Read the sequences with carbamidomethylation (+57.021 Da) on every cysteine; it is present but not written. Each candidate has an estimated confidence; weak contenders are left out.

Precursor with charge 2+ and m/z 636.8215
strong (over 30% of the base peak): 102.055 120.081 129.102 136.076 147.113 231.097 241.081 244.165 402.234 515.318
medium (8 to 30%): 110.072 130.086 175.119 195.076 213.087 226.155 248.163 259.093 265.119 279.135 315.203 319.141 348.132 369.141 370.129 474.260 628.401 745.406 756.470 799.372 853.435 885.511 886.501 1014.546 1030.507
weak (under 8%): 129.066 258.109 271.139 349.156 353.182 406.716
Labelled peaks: 147.113: y1+ +K, 244.165: y2+ +P, 315.203: y3+ +A, 402.234: y4+ +S, 515.318: y5+ +L, 628.401: y6+ +L, 756.470: y7+ +Q, 885.511: y8+ +E, 1014.546: y9+ +E, 259.093: b2+ +EE, 129.102: y1-H2O+, 130.086: y1-NH3+, 226.155: y2-H2O+, 241.081: b2-H2O+, 370.129: b3-H2O+, 102.055: a1+, 231.097: a2+, 258.109: internal EQ
Candidate sequences:
  EEEEQLLSAPK 99%
Mods: none | Chemical formula: C54H89N13O22 | Theoretical neutral mass: 1271.6245 Da | Bond coverage: 9 of 10 | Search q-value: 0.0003 | Observed mass: 1271.628 Da | Residues whose order the peaks leave open: none

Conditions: The peptides come from proteins digested with trypsin. The experiment used Q Exactive as its mass spectrometer.